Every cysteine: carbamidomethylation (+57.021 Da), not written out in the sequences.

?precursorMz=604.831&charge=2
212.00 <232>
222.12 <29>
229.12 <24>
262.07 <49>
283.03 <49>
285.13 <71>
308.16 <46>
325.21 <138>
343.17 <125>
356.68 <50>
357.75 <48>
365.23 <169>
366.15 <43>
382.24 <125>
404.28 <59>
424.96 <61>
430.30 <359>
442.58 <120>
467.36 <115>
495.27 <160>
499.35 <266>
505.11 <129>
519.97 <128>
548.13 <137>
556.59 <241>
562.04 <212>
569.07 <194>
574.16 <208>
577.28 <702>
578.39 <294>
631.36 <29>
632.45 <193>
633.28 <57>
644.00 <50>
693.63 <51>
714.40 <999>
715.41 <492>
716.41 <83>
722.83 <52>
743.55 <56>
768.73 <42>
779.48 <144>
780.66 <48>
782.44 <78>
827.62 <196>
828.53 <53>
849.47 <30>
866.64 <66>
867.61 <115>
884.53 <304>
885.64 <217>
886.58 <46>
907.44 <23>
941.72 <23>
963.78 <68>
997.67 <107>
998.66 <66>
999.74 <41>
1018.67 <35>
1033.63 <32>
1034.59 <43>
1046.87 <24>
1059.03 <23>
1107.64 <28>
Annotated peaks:
212.00: b(2)
229.12: y(2)-17
308.16: b(3)-17
325.21: b(3)
343.17: y(3)
365.23: b(4)-17
366.15: b(4)-17+i
382.24: b(4)
430.30: y(4)
467.36: a(5)
495.27: b(5)
499.35: y(9)^2
556.59: y(10)^2
577.28: y(5)
578.39: y(5)+i
632.45: b(6)
633.28: b(6)+i
714.40: y(6)
715.41: y(6)+i
779.48: b(7)
780.66: b(7)+i
827.62: y(7)
828.53: y(7)+i
849.47: b(8)-17
884.53: y(8)
885.64: y(8)+i
997.67: y(9)
998.66: y(9)+i
1034.59: b(10)
Putative peptide: PNLGIHFSPAR [99%]
Modified residues: none; Chemical formula: C55H85N17O14; Calculated monoisotopic mass: 1207.6462 Da; Explained intensity: 70%; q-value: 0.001; Observed mass: 1207.647 Da; Specificity: one end was not made by the enzyme

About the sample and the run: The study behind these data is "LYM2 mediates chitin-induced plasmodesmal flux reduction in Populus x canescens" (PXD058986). Material from Populus tremula x Populus alba was analysed. The sample: strain: INRA 717-1B4; material: leaf; extract: chitin bead affinity pull-down, SDS-PAGE gel slice in-gel tryptic digest. The peptides result from digestion with trypsin. Analysis was carried out on LTQ Orbitrap Velos. Fragment masses are of low resolution, good to about 0.5 m/z.